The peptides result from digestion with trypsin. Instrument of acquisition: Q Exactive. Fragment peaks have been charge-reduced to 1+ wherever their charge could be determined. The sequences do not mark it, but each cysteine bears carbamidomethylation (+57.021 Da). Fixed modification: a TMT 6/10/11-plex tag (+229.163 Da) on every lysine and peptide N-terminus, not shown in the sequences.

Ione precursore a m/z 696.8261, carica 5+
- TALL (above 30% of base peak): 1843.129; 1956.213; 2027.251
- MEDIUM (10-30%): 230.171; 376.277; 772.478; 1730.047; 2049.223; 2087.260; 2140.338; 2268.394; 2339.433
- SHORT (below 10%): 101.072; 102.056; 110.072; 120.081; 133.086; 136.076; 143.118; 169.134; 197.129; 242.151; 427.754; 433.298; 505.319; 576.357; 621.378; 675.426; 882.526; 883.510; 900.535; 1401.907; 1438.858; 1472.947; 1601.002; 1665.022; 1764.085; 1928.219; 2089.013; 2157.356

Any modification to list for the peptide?
No reportable modification.

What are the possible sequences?
KALSAKDAQELLAIQAAAVQPVAEK (0.99)

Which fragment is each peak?
101.072 [Imm-Q] | 102.056 [Imm-E] | 169.134 [int. PV-CO] | 197.129 [int. PV] | 230.171 [tag ion] | 242.151 [int. IQ] | 376.277 [y(1)] | 505.319 [y(2)] | 576.357 [y(3)] | 675.426 [y(4)] | 772.478 [y(5)] | 882.526 [y(6)-H2O] | 883.510 [y(6)-NH3] | 900.535 [y(6)] | 1401.907 [b(7)] | 1472.947 [b(8)] | 1601.002 [b(9)] | 1730.047 [b(10)] | 1843.129 [b(11)] | 1928.219 [a(12)] | 1956.213 [b(12)] | 2027.251 [b(13)] | 2140.338 [b(14)] | 2268.394 [b(15)] | 2339.433 [b(16)]